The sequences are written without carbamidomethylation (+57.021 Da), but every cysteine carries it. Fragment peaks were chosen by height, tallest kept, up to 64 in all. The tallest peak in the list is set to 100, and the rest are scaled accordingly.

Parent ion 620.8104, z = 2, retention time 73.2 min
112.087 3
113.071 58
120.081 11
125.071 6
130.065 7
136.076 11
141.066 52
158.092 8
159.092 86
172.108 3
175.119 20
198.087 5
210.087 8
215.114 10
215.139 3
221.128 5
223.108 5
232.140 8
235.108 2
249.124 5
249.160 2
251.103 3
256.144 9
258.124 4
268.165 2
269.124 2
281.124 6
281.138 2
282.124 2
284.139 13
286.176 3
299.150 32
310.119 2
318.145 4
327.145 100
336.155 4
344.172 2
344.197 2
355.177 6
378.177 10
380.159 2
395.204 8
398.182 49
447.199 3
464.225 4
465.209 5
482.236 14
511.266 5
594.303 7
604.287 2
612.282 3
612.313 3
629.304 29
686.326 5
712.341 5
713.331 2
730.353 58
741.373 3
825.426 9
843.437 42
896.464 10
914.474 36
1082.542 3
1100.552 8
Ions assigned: immonium R-NH3 = 112.087 | a1 = 113.071 | immonium F = 120.081 | immonium Y = 136.076 | b1 = 141.066 | y1-NH3 = 158.092 | immonium W = 159.092 | y1 = 175.119 | y2-NH3 = 215.114 | internal LT = 215.139 | internal TF-CO = 221.128 | internal SY-CO = 223.108 | y2 = 232.140 | internal FS = 235.108 | internal TF = 249.124 | internal SY = 251.103 | internal WA = 258.124 | internal ALT-H2O = 268.165 | internal ALT = 286.176 | a2 = 299.150 | internal TFS-H2O = 318.145 | b2 = 327.145 | internal TFS = 336.155 | y3-NH3 = 378.177 | y3 = 395.204 | b3 = 398.182 | y4-H2O = 464.225 | y4-NH3 = 465.209 | y4 = 482.236 | b4 = 511.266 | b5-H2O = 594.303 | y5-NH3 = 612.282 | b5 = 612.313 | y5 = 629.304 | y6-H2O = 712.341 | y6-NH3 = 713.331 | y6 = 730.353 | b6-H2O = 741.373 | y7-H2O = 825.426 | y7 = 843.437 | y8-H2O = 896.464 | y8 = 914.474 | y9-H2O = 1082.542 | y9 = 1100.552
Putative peptide: [Carbamyl]-PWALTFSYGR
Match confidence: 99%
Calculated monoisotopic mass: 1239.6037 Da; Precursor mass error: +2.1 ppm; Matched intensity: 90%; Observed mass: 1239.606 Da; Residues the ladder does not order: none

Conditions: The sample originates from Homo sapiens. Sample details: clinical group: histologically normal; time: adult; material: CD4+ T cells; extract: basic reversed-phase peptide fractionation; method: basic reversed-phase fractionation, LTQ Orbitrap Velos; fraction: 04. Proteins were digested with trypsin. Fragment ions were generated by HCD.